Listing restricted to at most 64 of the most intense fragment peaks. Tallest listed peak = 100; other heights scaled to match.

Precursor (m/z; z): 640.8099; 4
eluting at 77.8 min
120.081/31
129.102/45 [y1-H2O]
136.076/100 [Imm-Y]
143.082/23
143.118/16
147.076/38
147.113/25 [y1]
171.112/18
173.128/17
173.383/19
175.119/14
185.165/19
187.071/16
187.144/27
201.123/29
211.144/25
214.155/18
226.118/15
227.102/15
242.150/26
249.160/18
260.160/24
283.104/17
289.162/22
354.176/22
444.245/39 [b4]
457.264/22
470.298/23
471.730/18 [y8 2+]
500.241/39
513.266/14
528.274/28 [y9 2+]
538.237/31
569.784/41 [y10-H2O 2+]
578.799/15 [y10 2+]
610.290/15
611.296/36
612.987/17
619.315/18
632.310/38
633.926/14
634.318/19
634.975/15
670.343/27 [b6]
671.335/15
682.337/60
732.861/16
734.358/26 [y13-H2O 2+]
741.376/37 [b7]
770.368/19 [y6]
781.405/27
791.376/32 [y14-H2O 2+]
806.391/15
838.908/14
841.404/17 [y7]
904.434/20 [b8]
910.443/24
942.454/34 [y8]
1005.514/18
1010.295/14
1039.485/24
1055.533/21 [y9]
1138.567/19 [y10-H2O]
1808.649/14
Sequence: SKLDPEAYGNQNSTITAEHIEDK
Match confidence: good
Chemical formula: C108H170N30O42
Calculated monoisotopic mass: 2559.2089 Da
Backbone bonds with an ion: 10 of 22
Stretches of unproven order: S1-D4, P5-E6, G9-S13, E18-D22

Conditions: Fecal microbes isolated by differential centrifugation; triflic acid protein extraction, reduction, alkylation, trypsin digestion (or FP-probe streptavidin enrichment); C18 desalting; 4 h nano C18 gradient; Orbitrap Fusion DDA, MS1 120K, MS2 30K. Conditions of this sample: organism: human gut microbiota; material: fecal microbes (stool). Peptides were produced with trypsin as the protease. Spectra were recorded on Orbitrap Fusion using HCD fragmentation.